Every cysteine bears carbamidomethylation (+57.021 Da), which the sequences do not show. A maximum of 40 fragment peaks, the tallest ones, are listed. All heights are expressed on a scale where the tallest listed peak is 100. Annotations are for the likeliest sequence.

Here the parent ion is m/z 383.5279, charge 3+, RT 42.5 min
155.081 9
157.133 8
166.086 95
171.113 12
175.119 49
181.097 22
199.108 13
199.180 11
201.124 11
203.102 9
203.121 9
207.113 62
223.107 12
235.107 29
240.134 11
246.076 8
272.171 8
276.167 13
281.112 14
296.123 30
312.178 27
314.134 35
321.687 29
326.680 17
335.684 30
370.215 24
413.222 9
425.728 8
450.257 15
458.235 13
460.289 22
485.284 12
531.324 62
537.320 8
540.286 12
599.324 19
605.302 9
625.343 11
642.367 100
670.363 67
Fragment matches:
| m/z | ion |
|---|---|
| 166.086 | y1 |
| 281.112 | y2 |
| 296.123 | int(PTD-H2O) |
| 314.134 | int(PTD) |
| 326.680 | b7-H2O^2+ |
| 335.684 | b7^2+ |
| 425.728 | b9-H2O^2+ |
| 485.284 | b4 |
| 599.324 | b6 |
| 642.367 | a7 |
| 670.363 | b7 |
Top hit: RKAEGGAPTDF
Confidence: 0.99
Modifications: none
Molecular formula: C49H77N15O17
Calculated monoisotopic mass: 1147.5622 Da
Precursor error: -0.3 ppm
Intensity explained: 44%
Bond coverage: 5 of 10
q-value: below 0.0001
Source protein: Methyltransferase (SPO2750, Q5LPU9)
Species: Ruegeria pomeroyi
Measured neutral mass: 1147.562 Da

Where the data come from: Species in the dataset: Alteromonas macleodii and Ruegeria pomeroyi DSS-3. Two copiotrophic marine bacteria, Ruegeria pomeroyi DSS-3 and Alteromonas macleodii MIT1002, were grown in batch culture on glucose, acetate, or both at equal carbon equivalents. Growth, uptake, respiration and gene and protein expression were followed through the growth cycle to understand determinants of bacterial growth and carbon use efficiency. Proteomes of biological triplicates were measured by label-free LC-MS/MS. Recorded for this sample: strain: DSS-3; material: cells; medium: acetate. The enzyme used for digestion was trypsin. The instrument was Orbitrap Fusion.